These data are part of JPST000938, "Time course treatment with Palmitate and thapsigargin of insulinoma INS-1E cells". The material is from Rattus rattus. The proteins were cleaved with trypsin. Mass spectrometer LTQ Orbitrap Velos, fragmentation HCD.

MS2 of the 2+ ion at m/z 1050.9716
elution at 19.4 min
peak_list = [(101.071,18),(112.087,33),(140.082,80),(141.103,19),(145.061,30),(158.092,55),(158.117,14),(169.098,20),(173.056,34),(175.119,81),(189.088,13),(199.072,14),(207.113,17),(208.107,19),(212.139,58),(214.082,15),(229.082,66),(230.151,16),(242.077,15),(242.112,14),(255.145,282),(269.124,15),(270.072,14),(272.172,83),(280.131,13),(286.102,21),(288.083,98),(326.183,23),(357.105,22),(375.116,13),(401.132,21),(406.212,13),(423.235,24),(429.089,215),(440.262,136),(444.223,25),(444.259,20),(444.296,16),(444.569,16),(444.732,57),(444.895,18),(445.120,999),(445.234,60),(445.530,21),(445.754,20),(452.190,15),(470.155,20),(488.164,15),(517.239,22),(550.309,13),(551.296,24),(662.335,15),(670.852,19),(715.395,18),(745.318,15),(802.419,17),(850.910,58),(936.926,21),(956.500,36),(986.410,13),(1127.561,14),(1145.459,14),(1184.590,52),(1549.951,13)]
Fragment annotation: y1 +R (175.119), y2 +P (272.172), y4 +PA (440.262), y6 +FQ (715.395), y7 +S (802.419), y9 +PG (956.500), y12 +GGG (1127.561), y13 +G (1184.590), y14²⁺ +R (670.852), y18²⁺ (850.910), y20²⁺ +GD (936.926), b2 +[Acetyl]-AD (229.082), b3 +G (286.102), b4 +D (401.132), b5 +S (488.164), b13 (1145.459), y1-NH3 (158.092), y2-NH3 (255.145), y3-NH3 (326.183), y4-NH3 (423.235), y5-NH3 (551.296), y14-NH3²⁺ (662.335), b5-H2O (470.155), internal PGS (242.112), internal GGGP (269.124), internal DGD (288.083), internal DGDS (375.116), internal FQPA (444.223), internal PGSFQ (517.239), imm. Q (101.071), imm. R-NH3 (112.087)
Proposed peptide: [Acetyl]-ADGDSGSERGGGGPGSFQPAPR 99%
Modified residues: acetylation on the N-terminus | Precursor error: +1.4 ppm | Explained intensity: 41% | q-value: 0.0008 | Measured neutral mass: 2099.929 Da | Residues the ladder does not order: A1-D2, G6-E8, P14-G15, F17-Q18, P19-A20